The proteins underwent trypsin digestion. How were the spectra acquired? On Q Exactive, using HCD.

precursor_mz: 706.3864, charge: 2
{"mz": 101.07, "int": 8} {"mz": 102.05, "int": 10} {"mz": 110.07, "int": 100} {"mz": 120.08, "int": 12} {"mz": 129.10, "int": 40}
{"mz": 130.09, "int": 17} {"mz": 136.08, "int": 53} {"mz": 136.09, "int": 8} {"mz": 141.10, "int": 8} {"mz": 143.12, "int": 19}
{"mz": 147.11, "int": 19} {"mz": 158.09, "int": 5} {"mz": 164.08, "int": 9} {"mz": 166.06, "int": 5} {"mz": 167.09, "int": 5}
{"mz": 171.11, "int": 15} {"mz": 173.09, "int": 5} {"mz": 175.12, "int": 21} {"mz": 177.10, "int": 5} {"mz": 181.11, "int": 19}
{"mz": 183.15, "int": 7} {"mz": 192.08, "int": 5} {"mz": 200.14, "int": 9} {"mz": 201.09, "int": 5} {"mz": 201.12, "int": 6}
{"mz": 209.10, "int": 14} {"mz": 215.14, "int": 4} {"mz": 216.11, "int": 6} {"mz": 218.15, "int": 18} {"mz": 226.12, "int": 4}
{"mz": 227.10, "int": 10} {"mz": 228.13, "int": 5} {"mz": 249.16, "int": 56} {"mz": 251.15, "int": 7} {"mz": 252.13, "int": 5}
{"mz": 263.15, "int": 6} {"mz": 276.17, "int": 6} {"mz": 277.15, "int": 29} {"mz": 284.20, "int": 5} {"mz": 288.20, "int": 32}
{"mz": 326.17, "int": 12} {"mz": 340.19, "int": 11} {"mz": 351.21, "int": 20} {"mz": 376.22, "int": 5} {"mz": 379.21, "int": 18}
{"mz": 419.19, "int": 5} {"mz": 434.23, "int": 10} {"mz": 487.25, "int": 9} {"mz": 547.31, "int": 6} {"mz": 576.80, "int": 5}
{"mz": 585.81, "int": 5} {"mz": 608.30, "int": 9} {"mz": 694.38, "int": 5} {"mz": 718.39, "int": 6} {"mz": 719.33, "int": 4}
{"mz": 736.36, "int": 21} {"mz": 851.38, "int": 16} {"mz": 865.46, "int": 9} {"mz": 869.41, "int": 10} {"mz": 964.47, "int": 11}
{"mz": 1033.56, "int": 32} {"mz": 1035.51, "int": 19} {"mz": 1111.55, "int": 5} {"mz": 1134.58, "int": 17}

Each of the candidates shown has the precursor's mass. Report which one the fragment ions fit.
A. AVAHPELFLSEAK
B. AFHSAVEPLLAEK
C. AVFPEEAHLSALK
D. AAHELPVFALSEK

(A)
Matched b and y ions: 11 for A, 1 for B, 2 for C and 5 for D.

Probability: 99%
Matched peaks: 102.05 = immonium E, 110.07 = immonium H, 120.08 = immonium F, 129.10 = y1-H2O, 130.09 = y1-NH3, 143.12 = a2, 147.11 = y1, 171.11 = b2, 200.14 = y2-H2O, 201.12 = y2-NH3, 218.15 = y2, 340.19 = PEL internal, 351.21 = a4, 379.21 = b4, 434.23 = y4, 487.25 = PELF internal, 547.31 = y5, 576.80 = y10-H2O^2, 585.81 = y10^2, 694.38 = y6, 718.39 = b7, 865.46 = b8, 1033.56 = y9
Further peaks fit a co-eluting peptide: YIVALDQGTTSSR, 2+, precursor 705.86. Ions: 175.12 = y1, 277.15 = b2, 376.22 = b3, 608.30 = y6, 736.36 = y7, 851.38 = y8, 964.47 = y9, 1035.51 = y10, 1134.58 = y11